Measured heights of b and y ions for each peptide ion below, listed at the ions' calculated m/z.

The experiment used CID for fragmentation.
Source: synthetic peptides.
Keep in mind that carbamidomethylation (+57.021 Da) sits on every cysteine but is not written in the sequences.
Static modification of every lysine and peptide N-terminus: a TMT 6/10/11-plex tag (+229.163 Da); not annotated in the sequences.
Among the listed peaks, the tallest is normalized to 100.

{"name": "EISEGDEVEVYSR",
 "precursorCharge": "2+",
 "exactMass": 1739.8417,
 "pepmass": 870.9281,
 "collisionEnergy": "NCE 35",
 "peakList": [[262.151, 2, "y2"], [359.213, 53, "b1"], [425.214, 10, "y3"], [472.297, 39, "b2"], [524.283, 65, "y4"], [559.329, 19, "b3"], [635.283, 2, "y11^2"], [653.325, 12, "y5"], [688.371, 52, "b4"], [745.393, 11, "b5"], [752.394, 53, "y6"], [860.420, 76, "b6"], [881.436, 100, "y7"], [989.462, 56, "b7"], [996.463, 7, "y8"], [1053.485, 63, "y9"], [1088.531, 26, "b8"], [1182.527, 23, "y10"], [1217.573, 73, "b9"], [1269.559, 69, "y11"], [1316.642, 36, "b10"], [1382.643, 52, "y12"], [1479.705, 11, "b11"], [1566.737, 13, "b12"]]}

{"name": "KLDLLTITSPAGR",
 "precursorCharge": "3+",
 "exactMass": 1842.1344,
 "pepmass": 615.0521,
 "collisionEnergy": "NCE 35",
 "peakList": [[294.659, 3, "y6^2"], [351.201, 3, "y7^2"], [400.230, 5, "y4"], [408.273, 100, "b3^2"], [464.815, 21, "b4^2"], [487.262, 7, "y5"], [521.357, 21, "b5^2"], [572.322, 18, "y11^2"], [587.428, 2, "b1"], [588.310, 20, "y6"], [628.864, 9, "y12^2"], [678.947, 5, "b8^2"], [701.394, 11, "y7"], [722.463, 4, "b9^2"], [802.442, 17, "y8"], [806.508, 2, "b11^2"], [815.539, 1, "b3"], [835.019, 4, "b12^2"], [915.526, 6, "y9"], [928.623, 1, "b4"], [1028.610, 19, "y10"], [1041.707, 2, "b5"], [1143.637, 1, "y11"]]}

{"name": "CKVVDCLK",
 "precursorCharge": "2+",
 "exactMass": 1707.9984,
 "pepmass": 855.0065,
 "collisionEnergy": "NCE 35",
 "peakList": [[376.276, 17, "y1"], [390.201, 2, "b1"], [473.301, 4, "b4^2"], [489.360, 5, "y2"], [530.815, 11, "b5^2"], [610.830, 4, "b6^2"], [649.390, 92, "y3"], [660.410, 5, "y7^2"], [667.372, 3, "b7^2"], [747.459, 13, "b2"], [764.417, 18, "y4"], [863.486, 6, "y5"], [945.596, 16, "b4"], [962.554, 10, "y6"], [1060.623, 100, "b5"], [1220.653, 5, "b6"], [1319.812, 4, "y7"], [1333.737, 9, "b7"]]}